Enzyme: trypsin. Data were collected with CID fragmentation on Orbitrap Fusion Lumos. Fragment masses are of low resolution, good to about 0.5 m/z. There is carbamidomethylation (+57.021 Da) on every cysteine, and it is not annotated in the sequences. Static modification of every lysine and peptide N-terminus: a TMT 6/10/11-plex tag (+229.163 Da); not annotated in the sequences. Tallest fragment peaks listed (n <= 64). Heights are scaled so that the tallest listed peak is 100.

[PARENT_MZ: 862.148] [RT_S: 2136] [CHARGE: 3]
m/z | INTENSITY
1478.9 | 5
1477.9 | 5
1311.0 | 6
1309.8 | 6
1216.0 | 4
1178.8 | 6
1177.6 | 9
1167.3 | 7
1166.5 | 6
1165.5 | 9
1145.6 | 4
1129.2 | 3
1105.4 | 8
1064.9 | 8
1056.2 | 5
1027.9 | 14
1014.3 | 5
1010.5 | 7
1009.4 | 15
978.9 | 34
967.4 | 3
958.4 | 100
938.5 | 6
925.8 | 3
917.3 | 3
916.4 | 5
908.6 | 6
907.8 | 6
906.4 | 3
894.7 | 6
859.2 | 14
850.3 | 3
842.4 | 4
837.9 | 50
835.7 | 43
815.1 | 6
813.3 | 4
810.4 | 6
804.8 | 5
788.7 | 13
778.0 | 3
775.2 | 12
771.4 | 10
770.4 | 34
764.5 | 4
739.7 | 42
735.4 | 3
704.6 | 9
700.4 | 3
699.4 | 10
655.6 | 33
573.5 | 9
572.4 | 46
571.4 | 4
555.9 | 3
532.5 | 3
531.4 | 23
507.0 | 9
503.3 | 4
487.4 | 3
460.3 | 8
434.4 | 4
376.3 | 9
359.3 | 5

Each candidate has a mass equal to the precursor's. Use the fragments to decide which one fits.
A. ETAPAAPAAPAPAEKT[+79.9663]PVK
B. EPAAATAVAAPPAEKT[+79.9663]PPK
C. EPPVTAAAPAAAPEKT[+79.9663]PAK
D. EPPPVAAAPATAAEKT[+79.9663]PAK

ETAPAAPAAPAPAEKT[+79.9663]PVK, choice A.

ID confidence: 0.99
Interpreted peaks: 376.3: y1, 460.3: b2, 503.3: a3, 507.0: y5-H3PO4²⁺, 531.4: b3, 532.5: b3 13C, 555.9: y5²⁺, 571.4: y6-H3PO4²⁺, 572.4: y3, 573.5: y3 13C, 699.4: b5, 700.4: b5 13C, 704.6: y8²⁺, 735.4: y4-H2O, 739.7: y9²⁺ or y10-H3PO4²⁺, 770.4: b6, 771.4: b6 13C, 775.2: y11-H3PO4²⁺, 788.7: y10²⁺, 859.2: y13-H3PO4²⁺, 894.7: y14-H3PO4²⁺, 938.5: b8, 958.4: b16-H3PO4²⁺, 978.9: y15²⁺, 1009.4: b9, 1010.5: b9 13C, 1014.3: y17-H3PO4²⁺, 1027.9: y16²⁺, 1056.2: b18-H3PO4²⁺, 1177.6: b11, 1178.8: b11 13C, 1309.8: y8-H3PO4, 1477.9: y10-H3PO4